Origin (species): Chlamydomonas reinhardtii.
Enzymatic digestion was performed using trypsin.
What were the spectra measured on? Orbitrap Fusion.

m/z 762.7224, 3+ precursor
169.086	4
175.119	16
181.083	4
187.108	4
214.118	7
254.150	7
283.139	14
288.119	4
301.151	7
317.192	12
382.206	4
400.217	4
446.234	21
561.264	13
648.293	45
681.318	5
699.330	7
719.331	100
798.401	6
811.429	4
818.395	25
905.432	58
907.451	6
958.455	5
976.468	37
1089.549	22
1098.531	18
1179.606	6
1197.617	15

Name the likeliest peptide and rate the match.
VNSVGPGSIATDVLASVASDEAAR (very high)

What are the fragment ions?
y1 (175.12), internal SV (187.11), b2 (214.12), internal VGP (254.15), b3-H2O (283.14), internal ATD (288.12), b3 (301.15), y3 (317.19), b4-H2O (382.21), b4 (400.22), y4 (446.23), y5 (561.26), y6 (648.29), b8-NH3 (681.32), y7 (719.33), b9 (811.43), y8 (818.40), y9 (905.43), y10-H2O (958.46), y10 (976.47), y11 (1089.55), b12 (1098.53), b13-H2O (1179.61), b13 (1197.62)

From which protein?
Ketoreductase domain-containing protein (CHLRE_07g315750v5, A8I6B9), residues 193 to 216.

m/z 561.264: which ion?
The ion y5 accounts for m/z 561.264: the last 5 residues (DEAAR), charge 1+.

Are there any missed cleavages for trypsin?
No site was missed.